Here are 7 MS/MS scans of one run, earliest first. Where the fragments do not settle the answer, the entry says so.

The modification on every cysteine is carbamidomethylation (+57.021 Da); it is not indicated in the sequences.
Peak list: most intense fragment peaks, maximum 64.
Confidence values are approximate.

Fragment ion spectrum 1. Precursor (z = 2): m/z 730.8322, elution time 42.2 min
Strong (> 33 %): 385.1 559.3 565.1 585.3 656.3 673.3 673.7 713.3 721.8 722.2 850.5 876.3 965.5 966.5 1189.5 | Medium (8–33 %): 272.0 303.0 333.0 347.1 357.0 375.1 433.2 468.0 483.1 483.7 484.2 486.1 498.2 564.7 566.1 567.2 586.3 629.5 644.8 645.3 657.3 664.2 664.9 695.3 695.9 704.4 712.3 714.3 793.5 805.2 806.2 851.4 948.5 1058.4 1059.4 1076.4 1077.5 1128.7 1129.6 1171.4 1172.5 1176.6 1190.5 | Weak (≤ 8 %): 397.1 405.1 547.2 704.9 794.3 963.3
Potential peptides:
1. DGCYN[Deamidated]GHASLLPR: secure, 98%
Chemical formula: C61H93N19O21S
Precursor mass error: -1.1 ppm
Matched intensity: 65%
Identified fragments:
mz,ion
272.0,y2
333.0,b3
385.1,y3
397.1,y7 2+
498.2,y4
565.1,y10 2+
585.3,y5
586.3,y5 iso1
644.8,y11 2+
656.3,y6
657.3,y6 iso1
673.3,y12 2+
721.8,precursor-H2O 2+
793.5,y7
794.3,y7 iso1
805.2,b7
806.2,b7 iso1
850.5,y8
851.4,y8 iso1
876.3,b8
948.5,y9-NH3
963.3,b9
965.5,y9
966.5,y9 iso1
1058.4,b10-H2O
1059.4,b10-H2O iso1
1076.4,b10
1077.5,b10 iso1
1128.7,y10
1129.6,y10 iso1
1171.4,b11-H2O
1189.5,b11
1190.5,b11 iso1

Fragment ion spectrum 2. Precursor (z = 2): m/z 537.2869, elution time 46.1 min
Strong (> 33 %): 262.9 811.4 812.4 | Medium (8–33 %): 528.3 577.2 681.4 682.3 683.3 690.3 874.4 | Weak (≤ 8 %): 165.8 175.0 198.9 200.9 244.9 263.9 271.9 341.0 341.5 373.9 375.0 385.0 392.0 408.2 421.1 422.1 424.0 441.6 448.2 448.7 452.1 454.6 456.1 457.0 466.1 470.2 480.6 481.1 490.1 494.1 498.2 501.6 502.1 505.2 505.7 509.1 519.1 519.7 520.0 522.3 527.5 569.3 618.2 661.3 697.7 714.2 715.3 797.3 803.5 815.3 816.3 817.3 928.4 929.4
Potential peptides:
1. KAGAQLLEPM[Oxidation]: secure, 98%
Chemical formula: C46H80N12O15S
Precursor mass error: +0.5 ppm
Matched intensity: 62%
Cleavage: one end was not made by the enzyme
Identified fragments:
mz,ion
262.9,y2
392.0,y3
456.1,b5
457.0,b5 iso1
505.2,y4
528.3,precursor-H2O 2+
569.3,b6
618.2,y5
682.3,b7
683.3,b7 iso1
811.4,b8
812.4,b8 iso1
874.4,y8
928.4,y9-NH3
929.4,y9-NH3 iso1

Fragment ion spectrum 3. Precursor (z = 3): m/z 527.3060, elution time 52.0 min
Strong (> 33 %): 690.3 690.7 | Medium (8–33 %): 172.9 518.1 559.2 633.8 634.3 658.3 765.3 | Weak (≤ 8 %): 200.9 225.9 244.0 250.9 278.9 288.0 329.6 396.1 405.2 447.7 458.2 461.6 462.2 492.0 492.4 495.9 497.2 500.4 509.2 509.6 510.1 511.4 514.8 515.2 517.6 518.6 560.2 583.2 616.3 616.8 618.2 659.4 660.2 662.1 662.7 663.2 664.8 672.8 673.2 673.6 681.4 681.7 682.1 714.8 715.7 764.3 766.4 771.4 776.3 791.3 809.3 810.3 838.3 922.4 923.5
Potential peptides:
1. SLITHEQIVTTLPK: secure, 99%
Chemical formula: C71H122N18O22
Precursor mass error: -1.2 ppm
Matched intensity: 45%
Cleavage: one end was not made by the enzyme
Identified fragments:
mz,ion
172.9,a2
244.0,y2
405.2,b7 2+
458.2,y4
511.4,b9 2+
514.8,y9 2+
559.2,y5
560.2,y5 iso1
583.2,y10 2+
633.8,y11 2+
658.3,y6
659.4,y6 iso1
663.2,b6-H2O
690.3,y12 2+
771.4,y7
809.3,b7
810.3,b7 iso1
922.4,b8
923.5,b8 iso1

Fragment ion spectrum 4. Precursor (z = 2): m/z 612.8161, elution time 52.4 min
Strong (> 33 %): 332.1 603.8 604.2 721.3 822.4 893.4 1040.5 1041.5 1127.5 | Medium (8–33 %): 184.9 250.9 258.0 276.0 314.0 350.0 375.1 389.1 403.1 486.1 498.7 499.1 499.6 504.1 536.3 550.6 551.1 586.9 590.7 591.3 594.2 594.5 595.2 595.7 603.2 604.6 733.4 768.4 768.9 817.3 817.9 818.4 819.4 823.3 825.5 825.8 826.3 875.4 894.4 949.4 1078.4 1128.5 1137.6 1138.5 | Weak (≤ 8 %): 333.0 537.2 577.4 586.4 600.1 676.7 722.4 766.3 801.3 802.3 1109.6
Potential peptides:
1. PSFATNAFIEK: secure, 99%
Chemical formula: C57H85N13O17
Precursor mass error: -0.8 ppm
Matched intensity: 62%
Identified fragments:
mz,ion
184.9,b2
276.0,y2
314.0,b3-H2O
332.1,b3
375.1,a4
389.1,y3
403.1,b4
486.1,b5-H2O
504.1,b5
536.3,y4
537.2,y4 iso1
600.1,b6-H2O
603.8,precursor-H2O 2+
721.3,y6
722.4,y6 iso1
818.4,b8-H2O
822.4,y7
823.3,y7 iso1
875.4,y8-H2O
893.4,y8
894.4,y8 iso1
949.4,b9
1040.5,y9
1041.5,y9 iso1
1078.4,b10
1109.6,y10-H2O
1127.5,y10
1128.5,y10 iso1

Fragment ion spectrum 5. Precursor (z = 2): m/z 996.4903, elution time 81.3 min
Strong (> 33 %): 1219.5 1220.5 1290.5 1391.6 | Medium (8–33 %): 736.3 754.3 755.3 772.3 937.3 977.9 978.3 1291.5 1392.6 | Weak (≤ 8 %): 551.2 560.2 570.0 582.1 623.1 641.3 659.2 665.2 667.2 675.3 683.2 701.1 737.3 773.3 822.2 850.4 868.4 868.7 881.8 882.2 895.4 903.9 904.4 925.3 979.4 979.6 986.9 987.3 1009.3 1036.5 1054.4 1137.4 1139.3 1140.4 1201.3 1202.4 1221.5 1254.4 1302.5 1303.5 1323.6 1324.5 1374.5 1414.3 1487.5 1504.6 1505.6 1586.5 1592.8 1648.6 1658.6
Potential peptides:
1. LAASGSLANPTANFDLDWK with an M+1 precursor: uncertain, 60%
2. LAASGSLANPTAN[Deamidated]FDLDWK: outside chance, 5%
The 1 Da shift has two readings: isotope or deamidation.
Identified fragments, assuming the first:
mz,ion
582.1,b7-H2O
659.2,y5-NH3
868.4,y16 2+
937.3,y7
1036.5,b12-H2O
1054.4,b12
1302.5,y11-H2O
1374.5,y12-NH3
1391.6,y12
1392.6,y12 iso1
1504.6,y13
1505.6,y13 iso1
1648.6,y15
1658.6,b17

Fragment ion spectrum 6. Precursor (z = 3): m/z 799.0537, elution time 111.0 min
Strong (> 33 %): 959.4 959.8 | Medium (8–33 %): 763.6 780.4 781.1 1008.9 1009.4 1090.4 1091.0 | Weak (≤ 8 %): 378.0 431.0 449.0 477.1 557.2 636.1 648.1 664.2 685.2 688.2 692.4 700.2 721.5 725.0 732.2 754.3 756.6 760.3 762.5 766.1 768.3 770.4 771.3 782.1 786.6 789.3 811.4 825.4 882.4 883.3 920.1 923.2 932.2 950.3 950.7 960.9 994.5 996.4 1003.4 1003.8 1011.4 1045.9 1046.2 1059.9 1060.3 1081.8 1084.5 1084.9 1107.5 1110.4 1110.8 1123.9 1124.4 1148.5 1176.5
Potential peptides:
1. VDYVPIMDHEALEAFQM[Oxidation]LTR with an M+1 precursor: secure, 99%
Chemical formula: C106H164N26O33S2
Matched intensity: 34%
Identified fragments:
mz,ion
378.0,b3
477.1,b4
664.2,y5
811.4,y6
882.4,y7
959.4,y16 2+
1008.9,y17 2+
1011.4,y8
1090.4,y18 2+
1124.4,y9

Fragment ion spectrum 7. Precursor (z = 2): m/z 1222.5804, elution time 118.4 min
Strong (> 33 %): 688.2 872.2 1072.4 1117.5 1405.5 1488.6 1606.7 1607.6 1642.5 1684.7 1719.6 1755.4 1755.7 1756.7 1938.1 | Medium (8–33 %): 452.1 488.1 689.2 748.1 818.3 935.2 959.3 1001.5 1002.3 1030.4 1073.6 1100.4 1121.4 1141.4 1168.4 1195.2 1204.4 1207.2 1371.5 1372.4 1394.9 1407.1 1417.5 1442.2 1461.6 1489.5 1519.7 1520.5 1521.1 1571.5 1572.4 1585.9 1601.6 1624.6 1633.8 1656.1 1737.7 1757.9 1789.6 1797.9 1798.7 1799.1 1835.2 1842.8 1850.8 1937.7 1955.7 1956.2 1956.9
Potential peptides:
1. TAAYDAMISNWFAEALSIDTPR with an M+1 precursor: secure, 99%
Chemical formula: C109H163N27O35S
Matched intensity: 50%
Identified fragments:
mz,ion
488.1,y4
688.2,y6
689.2,y6 iso1
872.2,y8
1001.5,y9
1072.4,y10
1073.6,y10 iso1
1100.4,y19 2+
1207.2,b11-NH3
1371.5,b12
1372.4,b12 iso1
1405.5,y12
1519.7,y13
1571.5,b14
1572.4,b14 iso1
1606.7,y14
1607.6,y14 iso1
1624.6,b15-H2O
1642.5,b15
1719.6,y15
1737.7,b16-H2O
1755.7,b16
1756.7,b16 iso1
1842.8,b17
1850.8,y16
1937.7,b18-H2O
1955.7,b18

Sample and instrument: Species sampled: Rhizobium cf. leguminosarum. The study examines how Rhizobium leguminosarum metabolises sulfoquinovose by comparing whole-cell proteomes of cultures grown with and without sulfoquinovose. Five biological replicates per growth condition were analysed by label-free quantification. Sample details: material: whole cell lysate; treatment: sulfoquinovose. Enzymatic digestion was performed using trypsin. Instrument and fragmentation method: LTQ Orbitrap Elite, CID. The fragment scans are low resolution (about ±0.5 m/z).